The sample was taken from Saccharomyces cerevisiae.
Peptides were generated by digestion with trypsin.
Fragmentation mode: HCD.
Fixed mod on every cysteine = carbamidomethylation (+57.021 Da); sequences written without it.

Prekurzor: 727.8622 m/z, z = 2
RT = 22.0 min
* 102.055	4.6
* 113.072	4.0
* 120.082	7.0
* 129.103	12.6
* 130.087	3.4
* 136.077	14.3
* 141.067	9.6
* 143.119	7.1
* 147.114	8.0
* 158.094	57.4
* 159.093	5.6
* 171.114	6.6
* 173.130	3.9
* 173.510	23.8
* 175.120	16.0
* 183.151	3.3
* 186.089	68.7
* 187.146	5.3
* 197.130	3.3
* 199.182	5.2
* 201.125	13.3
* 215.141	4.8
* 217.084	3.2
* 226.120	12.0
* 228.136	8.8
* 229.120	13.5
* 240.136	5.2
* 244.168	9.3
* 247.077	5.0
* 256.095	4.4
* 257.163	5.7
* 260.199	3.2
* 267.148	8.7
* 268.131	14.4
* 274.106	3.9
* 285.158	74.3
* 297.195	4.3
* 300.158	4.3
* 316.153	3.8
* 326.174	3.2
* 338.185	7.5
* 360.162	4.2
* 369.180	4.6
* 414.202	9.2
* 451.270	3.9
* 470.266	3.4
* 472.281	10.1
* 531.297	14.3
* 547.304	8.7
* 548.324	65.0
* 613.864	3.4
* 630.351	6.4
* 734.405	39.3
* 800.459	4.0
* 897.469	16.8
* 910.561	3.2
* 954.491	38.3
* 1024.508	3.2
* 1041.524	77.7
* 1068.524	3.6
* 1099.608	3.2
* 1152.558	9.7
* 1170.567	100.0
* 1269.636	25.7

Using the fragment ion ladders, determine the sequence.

The 2+ precursor at m/z 727.8622 corresponds to a neutral mass of 1453.710 Da.

Stepping through the y ions from the C-terminus, beginning from water plus a proton (19.018):
y1 175.120: +156.102 = R
y2 338.185: +163.065 = Y
y3 451.270: +113.085 = L/I
y4 548.324: +97.054 = P
y5 734.405: +186.081 = W
y6 897.469: +163.064 = Y
y7 954.491: +57.022 = G
y8 1041.524: +87.033 = S
y9 1170.567: +129.043 = E
y10 1269.636: +99.069 = V
The last y ion falls 185.08 short of MH+, which corresponds to a gap consistent with A + N, or G + Q

Starting from a proton (1.007), the b series reads from the N-terminus:
b2 186.089: +185.082 = a gap consistent with A + N, or G + Q
b3 285.158: +99.069 = V
b4 414.202: +129.044 = E

These steps get as far as [185.082 Da]VESGYWPLYR, leaving the gaps open. Each L may be isoleucine.

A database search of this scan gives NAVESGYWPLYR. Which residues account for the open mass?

185.082 Da is NA, whose residues add up to 185.080.
The peptide's calculated mass is 1453.699 Da.

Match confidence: 99%
Peak labels: 1170.567 y9, 1041.524 y8, 285.158 b3, 186.089 b2, 548.324 y4, 158.094 a2, 734.405 y5, 954.491 y7, 1269.636 y10, 897.469 y6, 175.120 y1, 268.131 b3-NH3, 136.077 immonium Y, 531.297 y4-NH3, 229.120 int VE, 201.125 int VE-CO, 1152.558 y9-H2O, 414.202 b4, 267.148 b3-H2O, 338.185 y2, 143.119 int AV-CO, 171.114 int AV, 257.163 a3, 159.093 immonium W, 102.055 immonium E, 256.095 int ESG-H2O, 300.158 int AVE, 274.106 int ESG, 451.270 y3, 316.153 int VES, 217.084 int ES